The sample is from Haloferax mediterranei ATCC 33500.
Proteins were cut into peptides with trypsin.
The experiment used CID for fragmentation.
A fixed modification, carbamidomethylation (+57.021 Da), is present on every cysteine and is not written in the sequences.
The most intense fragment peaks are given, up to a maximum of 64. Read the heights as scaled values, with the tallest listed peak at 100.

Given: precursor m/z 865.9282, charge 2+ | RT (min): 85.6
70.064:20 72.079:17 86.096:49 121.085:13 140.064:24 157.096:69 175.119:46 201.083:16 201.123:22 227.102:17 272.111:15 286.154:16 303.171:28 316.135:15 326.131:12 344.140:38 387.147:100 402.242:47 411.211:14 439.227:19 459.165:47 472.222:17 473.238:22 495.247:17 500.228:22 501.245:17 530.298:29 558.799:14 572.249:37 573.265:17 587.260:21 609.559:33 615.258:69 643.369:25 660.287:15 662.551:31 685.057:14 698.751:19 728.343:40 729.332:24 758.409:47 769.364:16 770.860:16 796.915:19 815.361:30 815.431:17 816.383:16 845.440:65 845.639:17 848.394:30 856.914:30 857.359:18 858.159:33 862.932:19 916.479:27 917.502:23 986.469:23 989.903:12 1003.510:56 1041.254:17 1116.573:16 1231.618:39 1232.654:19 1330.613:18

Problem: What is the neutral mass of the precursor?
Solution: 1729.842 Da, found by subtracting 1.00728 from the m/z and multiplying the difference by 2.

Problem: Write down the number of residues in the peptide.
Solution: It has 15 residues.

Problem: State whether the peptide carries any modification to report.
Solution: The answer is yes: carbamylation on the N-terminus.

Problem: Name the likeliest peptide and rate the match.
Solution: (+43.01)-LDDLDLSASDLQVQR
Confidence: 90%

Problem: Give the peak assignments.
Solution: 72.079 [Imm-V] | 86.096 [Imm-L/I] | 157.096 [b(1)] | 175.119 [y(1)] | 201.123 [internal LS] | 303.171 [y(2)] | 344.140 [internal DDL] | 387.147 [b(3)] | 402.242 [y(3)] | 459.165 [internal DDLD] | 500.228 [b(4)] | 530.298 [y(4)] | 558.799 [y(10)^2] | 587.260 [a(5)] | 615.258 [b(5)] | 728.343 [b(6)] | 758.409 [y(6)] | 815.361 [b(7)] | 845.440 [y(7)] | 856.914 [precursor-H2O^2] | 916.479 [y(8)] | 986.469 [y(9)-NH3] | 1003.510 [y(9)] | 1231.618 [y(11)]

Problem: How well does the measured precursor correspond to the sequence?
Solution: With a calculated m/z of 865.9314, the error comes to -3.7 ppm.